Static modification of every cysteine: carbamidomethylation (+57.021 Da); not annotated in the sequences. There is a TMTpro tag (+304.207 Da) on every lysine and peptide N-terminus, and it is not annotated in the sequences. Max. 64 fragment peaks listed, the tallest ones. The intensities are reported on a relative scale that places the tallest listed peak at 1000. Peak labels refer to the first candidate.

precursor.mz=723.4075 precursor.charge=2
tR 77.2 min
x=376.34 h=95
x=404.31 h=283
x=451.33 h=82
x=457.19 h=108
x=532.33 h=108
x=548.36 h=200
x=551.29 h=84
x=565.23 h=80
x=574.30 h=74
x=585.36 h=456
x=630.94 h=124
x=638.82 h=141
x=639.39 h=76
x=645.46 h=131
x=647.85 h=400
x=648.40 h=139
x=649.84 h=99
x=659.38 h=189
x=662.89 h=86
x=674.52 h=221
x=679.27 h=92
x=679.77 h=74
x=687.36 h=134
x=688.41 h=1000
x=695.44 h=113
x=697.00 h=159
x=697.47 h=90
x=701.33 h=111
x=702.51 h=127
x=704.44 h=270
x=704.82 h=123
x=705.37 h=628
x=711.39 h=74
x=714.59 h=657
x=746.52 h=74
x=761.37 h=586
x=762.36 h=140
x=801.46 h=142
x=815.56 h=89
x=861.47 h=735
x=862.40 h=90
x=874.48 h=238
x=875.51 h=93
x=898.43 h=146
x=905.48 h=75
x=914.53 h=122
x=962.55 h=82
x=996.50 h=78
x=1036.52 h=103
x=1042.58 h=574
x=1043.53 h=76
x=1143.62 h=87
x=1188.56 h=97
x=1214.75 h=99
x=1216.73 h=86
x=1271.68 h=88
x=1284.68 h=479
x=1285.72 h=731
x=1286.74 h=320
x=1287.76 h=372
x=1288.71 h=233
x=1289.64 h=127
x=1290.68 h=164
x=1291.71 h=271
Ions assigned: y7 at 801.46; y8 at 914.53; y9 at 1042.58; b1 at 404.31; b2 at 532.33; b3 at 645.46; b4 at 746.52; b6 at 996.50; b7 at 1143.62; b8 at 1214.75; b9 at 1271.68; b5-H2O at 815.56; a1 at 376.34; precursor-H2O++ at 714.59; y9 isotope at 1043.53
Suggested sequence: VQLTSYFAGR
ID confidence: 0.90
Could also be: none
PTMs: only the fixed ones | Formula: C60[13C]7H105N15[15N]2O18 | Monoisotopic mass: 1444.7999 Da | Precursor error: +0.4 ppm | Matched intensity: 20% | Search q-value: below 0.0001 | From protein: assimilatory sulfite reductase (ferredoxin) (KY5_2545, A0A291Q7V3) | Measured neutral mass: 1444.800 Da

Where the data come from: The sample originates from Streptomyces formicae. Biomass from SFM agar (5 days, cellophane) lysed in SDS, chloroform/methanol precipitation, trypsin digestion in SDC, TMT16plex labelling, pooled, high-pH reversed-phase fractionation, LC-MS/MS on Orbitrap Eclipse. Experimental condition: material: whole-cell biomass; medium: SFM agar; time: 5 days growth. Cleaved with trypsin. Setup: Orbitrap Eclipse, CID. Low-resolution MS/MS; allow 0.5 m/z on fragment masses.